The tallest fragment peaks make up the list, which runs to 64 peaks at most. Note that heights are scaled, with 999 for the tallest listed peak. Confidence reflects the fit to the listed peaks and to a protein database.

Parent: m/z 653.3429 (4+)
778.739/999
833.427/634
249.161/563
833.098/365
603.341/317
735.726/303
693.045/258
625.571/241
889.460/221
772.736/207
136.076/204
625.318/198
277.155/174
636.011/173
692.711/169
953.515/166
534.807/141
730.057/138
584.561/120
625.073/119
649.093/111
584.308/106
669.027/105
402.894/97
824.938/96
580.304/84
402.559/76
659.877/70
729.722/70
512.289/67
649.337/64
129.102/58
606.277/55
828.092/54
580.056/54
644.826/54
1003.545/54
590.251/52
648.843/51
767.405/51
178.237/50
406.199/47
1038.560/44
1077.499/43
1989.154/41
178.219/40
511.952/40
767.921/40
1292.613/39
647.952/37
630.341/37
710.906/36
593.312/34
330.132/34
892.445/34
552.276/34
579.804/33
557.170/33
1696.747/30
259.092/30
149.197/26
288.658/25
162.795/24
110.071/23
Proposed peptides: {"LYEEAVKEDNTIHWTRPQKPR": "99%"}
Theoretical neutral mass: 2609.3350 Da
Mass error: +2.9 ppm
Taxon: Bos taurus
Cleavage: one end was not made by the enzyme
Residues the ladder does not order: N10-T11, W14-R21
Assigned peaks: {"imm(H)": 110.07, "imm(Y)": 136.08, "a2": 249.16, "EE internal": 259.09, "b2": 277.16, "EEA internal": 330.13, "y9+++": 402.56, "y9+++ isotope": 402.89, "b3": 406.20, "y12+++": 511.95, "y12+++ isotope": 512.29, "y8++": 534.81, "y19++++": 584.31, "y19++++ isotope": 584.56, "y14+++": 593.31, "y9++": 603.34, "b5": 606.28, "y20++++": 625.07, "y20++++ isotope": 625.32, "y20++++ 2nd isotope": 625.57, "y15+++": 636.01, "prec-H2O++++": 648.84, "prec-NH3++++": 649.09, "y10++": 659.88, "y16+++": 669.03, "y17+++": 692.71, "y17+++ isotope": 693.05, "y18+++": 735.73, "y19+++": 778.74, "y13++": 824.94, "y20+++": 833.10, "b7": 833.43, "y14++": 889.46, "y15++": 953.52, "y17++": 1038.56, "b9": 1077.50, "b11": 1292.61}

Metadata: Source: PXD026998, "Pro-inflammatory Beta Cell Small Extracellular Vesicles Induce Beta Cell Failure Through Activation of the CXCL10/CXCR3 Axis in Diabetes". This one is from Mus musculus. Sample details: strain: MIN6; material: small extracellular vesicles from beta cells. The peptides come from proteins digested with trypsin. Recorded with HCD fragmentation (instrument: Orbitrap Fusion Lumos).